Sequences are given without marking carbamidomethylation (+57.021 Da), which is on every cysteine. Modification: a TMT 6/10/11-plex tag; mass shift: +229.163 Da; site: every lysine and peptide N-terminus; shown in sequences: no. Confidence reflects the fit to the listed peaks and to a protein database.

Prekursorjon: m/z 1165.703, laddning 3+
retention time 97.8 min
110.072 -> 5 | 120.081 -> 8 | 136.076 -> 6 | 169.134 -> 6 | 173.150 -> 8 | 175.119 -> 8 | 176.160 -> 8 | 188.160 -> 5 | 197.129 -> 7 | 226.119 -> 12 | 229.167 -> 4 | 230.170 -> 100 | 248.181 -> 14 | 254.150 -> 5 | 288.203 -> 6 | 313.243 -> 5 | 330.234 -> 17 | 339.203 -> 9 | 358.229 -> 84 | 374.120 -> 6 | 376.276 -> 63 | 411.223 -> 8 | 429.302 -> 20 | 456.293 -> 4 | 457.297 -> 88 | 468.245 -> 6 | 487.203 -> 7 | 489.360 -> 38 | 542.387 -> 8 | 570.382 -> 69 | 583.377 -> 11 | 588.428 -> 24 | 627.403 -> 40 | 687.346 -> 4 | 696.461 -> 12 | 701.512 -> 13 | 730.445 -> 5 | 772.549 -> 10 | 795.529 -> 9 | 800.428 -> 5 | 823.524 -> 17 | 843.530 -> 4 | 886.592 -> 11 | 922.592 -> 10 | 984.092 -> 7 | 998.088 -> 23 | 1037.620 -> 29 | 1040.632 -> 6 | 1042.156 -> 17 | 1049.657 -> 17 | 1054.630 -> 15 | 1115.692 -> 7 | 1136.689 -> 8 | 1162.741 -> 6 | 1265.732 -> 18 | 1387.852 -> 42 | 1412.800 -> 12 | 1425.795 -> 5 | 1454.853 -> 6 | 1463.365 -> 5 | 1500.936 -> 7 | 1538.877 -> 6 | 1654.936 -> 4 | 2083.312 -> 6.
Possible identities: {"QVIGPVVDVEFPAGKLPQIYNALVIK": "very high, 99%"}
Modifications: only the fixed ones | Chemical formula: C157[13C]12H275N34[15N]3O41 | Theoretical neutral mass: 3494.0885 Da | Matched intensity: 88% | Backbone bonds with an ion: 20 of 25 | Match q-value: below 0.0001 | Taxon: Synechococcus elongatus
Peak labels: 120.081: imm(F); 136.076: imm(Y); 169.134: int. PV-CO; 197.129: int. PV; 226.119: int. PQ; 230.170: whole tag; 254.150: int. GPV; 330.234: a1; 339.203: int. LPQ; 358.229: b1; 376.276: y1; 411.223: int. PVVD; 429.302: a2; 457.297: b2; 489.360: y2; 542.387: a3; 570.382: b3; 583.377: int. PAGK; 588.428: y3; 627.403: b4; 687.346: int. PQIYNA; 696.461: int. KLPQ; 701.512: y4; 772.549: y5; 795.529: a6; 823.524: b6; 886.592: y6; 922.592: b7; 998.088: b15^2+; 1037.620: b8; 1042.156: y15^2+; 1049.657: y7; 1054.630: b16^2+; 1115.692: y16^2+; 1136.689: b9; 1162.741: y8; 1265.732: b10; 1387.852: y10; 1412.800: b11; 1454.853: y23-NH3^2+; 1463.365: y23^2+; 1500.936: y11; 2083.312: y15

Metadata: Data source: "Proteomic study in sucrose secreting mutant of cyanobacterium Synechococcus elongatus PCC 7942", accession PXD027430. Species sampled: Synechococcus elongatus PCC 7942 = FACHB-805. Digestion of the proteins employed trypsin. Acquired on Q Exactive HF.